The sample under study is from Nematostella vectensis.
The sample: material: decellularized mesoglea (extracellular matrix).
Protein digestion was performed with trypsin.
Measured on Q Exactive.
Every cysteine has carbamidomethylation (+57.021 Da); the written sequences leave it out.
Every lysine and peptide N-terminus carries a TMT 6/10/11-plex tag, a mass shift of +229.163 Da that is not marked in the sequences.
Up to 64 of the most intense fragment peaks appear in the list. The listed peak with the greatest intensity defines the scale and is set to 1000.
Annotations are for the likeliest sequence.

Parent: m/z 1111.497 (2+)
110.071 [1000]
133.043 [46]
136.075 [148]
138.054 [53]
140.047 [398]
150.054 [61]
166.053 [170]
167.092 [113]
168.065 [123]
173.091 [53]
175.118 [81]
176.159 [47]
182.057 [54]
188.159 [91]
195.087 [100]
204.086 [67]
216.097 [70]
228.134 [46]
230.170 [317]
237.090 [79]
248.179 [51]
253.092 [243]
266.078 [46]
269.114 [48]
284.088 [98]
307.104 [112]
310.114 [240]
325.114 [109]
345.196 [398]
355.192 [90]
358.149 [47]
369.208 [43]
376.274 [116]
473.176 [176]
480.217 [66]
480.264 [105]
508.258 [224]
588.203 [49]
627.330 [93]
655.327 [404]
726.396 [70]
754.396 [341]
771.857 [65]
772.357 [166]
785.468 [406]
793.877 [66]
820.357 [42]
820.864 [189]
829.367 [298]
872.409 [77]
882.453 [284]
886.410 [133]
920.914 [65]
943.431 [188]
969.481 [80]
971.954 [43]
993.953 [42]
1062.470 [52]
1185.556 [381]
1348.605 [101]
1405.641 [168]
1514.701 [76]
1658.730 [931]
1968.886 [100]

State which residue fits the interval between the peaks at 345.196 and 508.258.
Here the gap is 163.062, a match for tyrosine (Y) with its residue mass of 163.063.

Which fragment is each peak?
166.053	y1
237.090	y2
345.196	b1
508.258	b2
655.327	b3
754.396	b4
882.453	b5
969.481	b6
1185.556	b8
1405.641	b10
771.857	b11^2+
829.367	b12^2+
173.091	y2-64
820.357	b12-18^2+
1968.886	b15-17
480.264	a2
627.330	a3
726.396	a4
167.092	int(GH-28)
195.087	int(GH)
216.097	int(QS)
228.134	int(VQ)
253.092	int(HD)
310.114	int(GHD)
358.149	int(YGH)
473.176	int(DYGH)
480.217	int(HDLN)
110.071	imm. H
136.075	imm. Y
230.170	tag ion

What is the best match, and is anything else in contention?
DYFVQSTDYGHDLNTAM(ox)
How sure: 99%

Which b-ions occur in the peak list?
b1, b2, b3, b4, b5, b6, b8, b10, b11 and b12.

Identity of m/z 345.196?
Ion: b1. m/z: 345.196. Corresponds to the first residue (D), charge 1+.

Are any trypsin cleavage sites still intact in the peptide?
Missed sites: 0.